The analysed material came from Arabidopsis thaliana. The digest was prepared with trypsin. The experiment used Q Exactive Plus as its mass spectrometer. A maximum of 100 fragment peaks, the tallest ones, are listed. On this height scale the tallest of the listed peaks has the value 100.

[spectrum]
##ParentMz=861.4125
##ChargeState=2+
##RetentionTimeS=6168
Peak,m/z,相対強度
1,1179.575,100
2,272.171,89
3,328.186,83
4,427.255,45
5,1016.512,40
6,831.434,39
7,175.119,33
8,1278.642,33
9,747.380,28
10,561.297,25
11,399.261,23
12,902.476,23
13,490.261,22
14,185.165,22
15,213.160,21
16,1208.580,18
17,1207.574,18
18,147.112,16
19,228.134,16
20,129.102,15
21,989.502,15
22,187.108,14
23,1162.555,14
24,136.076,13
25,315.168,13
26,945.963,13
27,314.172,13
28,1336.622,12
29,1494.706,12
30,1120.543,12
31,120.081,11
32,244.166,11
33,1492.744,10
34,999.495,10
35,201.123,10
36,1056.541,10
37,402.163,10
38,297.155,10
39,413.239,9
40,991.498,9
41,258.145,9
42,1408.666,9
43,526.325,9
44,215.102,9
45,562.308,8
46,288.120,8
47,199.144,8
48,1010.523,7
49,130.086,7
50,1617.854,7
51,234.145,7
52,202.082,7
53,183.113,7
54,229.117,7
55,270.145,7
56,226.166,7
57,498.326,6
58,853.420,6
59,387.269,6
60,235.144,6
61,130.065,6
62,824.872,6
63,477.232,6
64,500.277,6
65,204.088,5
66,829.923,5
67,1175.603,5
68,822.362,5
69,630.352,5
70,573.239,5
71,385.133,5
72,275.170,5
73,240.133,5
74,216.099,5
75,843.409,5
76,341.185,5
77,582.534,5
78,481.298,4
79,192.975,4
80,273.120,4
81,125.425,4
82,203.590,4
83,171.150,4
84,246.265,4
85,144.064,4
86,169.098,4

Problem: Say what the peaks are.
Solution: 147.112: y1, 275.170: y2, 490.261: y4, 561.297: y5, 747.380: y6, 989.502: y8, 1120.543: y9, 1207.574: y10, 1336.622: y11, 228.134: b2, 315.168: b3, 129.102: y1-H2O, 130.086: y1-NH3, 258.145: y2-NH3, 297.155: b3-H2O, 1208.580: y10 13C

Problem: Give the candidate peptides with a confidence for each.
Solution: INSAESMELWASQQK [99%]

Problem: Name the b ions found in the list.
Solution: b2 and b3.

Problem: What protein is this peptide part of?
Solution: Sucrose-phosphate synthase 1 (SPS1, Q94BT0), residues 150 to 164.